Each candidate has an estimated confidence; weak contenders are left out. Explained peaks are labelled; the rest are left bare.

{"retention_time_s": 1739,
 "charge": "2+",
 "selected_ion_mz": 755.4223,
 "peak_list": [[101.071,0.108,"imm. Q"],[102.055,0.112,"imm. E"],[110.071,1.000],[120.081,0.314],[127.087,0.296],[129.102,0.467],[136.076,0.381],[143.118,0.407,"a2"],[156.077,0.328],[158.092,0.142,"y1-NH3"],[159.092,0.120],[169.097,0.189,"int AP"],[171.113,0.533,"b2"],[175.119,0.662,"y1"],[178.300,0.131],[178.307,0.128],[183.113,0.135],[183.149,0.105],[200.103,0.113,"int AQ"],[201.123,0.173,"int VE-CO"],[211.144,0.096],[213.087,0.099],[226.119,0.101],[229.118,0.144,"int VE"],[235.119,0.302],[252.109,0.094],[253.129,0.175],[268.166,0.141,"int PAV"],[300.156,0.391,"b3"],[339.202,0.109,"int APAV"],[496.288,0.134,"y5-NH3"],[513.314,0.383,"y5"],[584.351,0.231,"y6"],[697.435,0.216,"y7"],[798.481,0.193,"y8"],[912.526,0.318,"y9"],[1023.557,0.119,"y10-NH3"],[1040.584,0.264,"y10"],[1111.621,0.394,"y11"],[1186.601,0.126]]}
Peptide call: AVEVAQNTLAPAVAR
Match confidence: near certain, 99%
Molecular formula: C65H112N20O21; Calculated mass: 1508.8311 Da; Precursor error: -0.7 ppm; Share of listed intensity explained: 55%; Bonds covered: 10 of 14; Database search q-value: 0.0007; Source protein: UDP-glucose:glycoprotein glucosyltransferase (O3P69_010074, A0AAW0SNC1); Taxon: Scylla paramamosain; Observed mass: 1508.830 Da; Stretches of unproven order: A1-V2, P11-A14

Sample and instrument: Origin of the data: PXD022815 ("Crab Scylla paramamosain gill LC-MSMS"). The sample comes from Scylla paramamosain. Protease: trypsin. MS2 spectra: HCD, acquired on Orbitrap Fusion Lumos.